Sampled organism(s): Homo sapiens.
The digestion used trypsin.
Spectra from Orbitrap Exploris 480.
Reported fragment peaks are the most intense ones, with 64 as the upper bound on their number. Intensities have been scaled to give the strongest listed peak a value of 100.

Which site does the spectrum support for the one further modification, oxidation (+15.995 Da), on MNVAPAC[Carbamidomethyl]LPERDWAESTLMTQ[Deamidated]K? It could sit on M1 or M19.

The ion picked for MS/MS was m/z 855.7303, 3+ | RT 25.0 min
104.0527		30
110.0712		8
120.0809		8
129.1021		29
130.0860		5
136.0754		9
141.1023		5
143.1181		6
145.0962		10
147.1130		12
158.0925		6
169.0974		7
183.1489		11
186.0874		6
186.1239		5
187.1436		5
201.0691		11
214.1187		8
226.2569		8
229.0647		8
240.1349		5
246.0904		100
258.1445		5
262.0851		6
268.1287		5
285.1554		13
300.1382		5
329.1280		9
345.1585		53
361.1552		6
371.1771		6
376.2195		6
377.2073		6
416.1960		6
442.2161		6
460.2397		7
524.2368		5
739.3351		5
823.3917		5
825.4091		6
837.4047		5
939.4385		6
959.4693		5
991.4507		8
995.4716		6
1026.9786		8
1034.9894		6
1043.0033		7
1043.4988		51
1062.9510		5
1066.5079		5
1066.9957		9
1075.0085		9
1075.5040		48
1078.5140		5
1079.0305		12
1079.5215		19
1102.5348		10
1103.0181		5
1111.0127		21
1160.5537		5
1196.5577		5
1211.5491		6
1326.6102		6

So it is M19: MNVAPAC[Carbamidomethyl]LPERDWAESTLM[Oxidation]TQ[Deamidated]K. M19 accounts for b2 at 246.0904, b3 at 345.1585 and y18^2 at 1075.5040, which M1 cannot do.

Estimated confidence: fairly confident
Peaks accounted for: 147.1130 y1, 377.2073 y3, 524.2368 y4, 825.4091 y7, 1211.5491 y10, 1326.6102 y11, 991.4507 y16^2, 1026.9786 y17^2, 1075.5040 y18^2, 1111.0127 y19^2, 1160.5537 y20^2, 246.0904 b2, 345.1585 b3, 416.1960 b4, 129.1021 y1-H2O, 130.0860 y1-NH3, 258.1445 y2-H2O, 460.2397 y4-CH4SO, 1043.4988 y18-CH4SO^2, 1066.5079 y18-H2O^2, 1066.9957 y18-NH3^2, 229.0647 b2-NH3, 141.1023 internal AP-CO, 169.0974 internal AP, 186.1239 internal NV-CO, 214.1187 internal NV, 240.1349 internal APA, 285.1554 internal NVA, 329.1280 internal PAC[Carbamidomethyl], 371.1771 internal C[Carbamidomethyl]LP, 104.0527 immonium M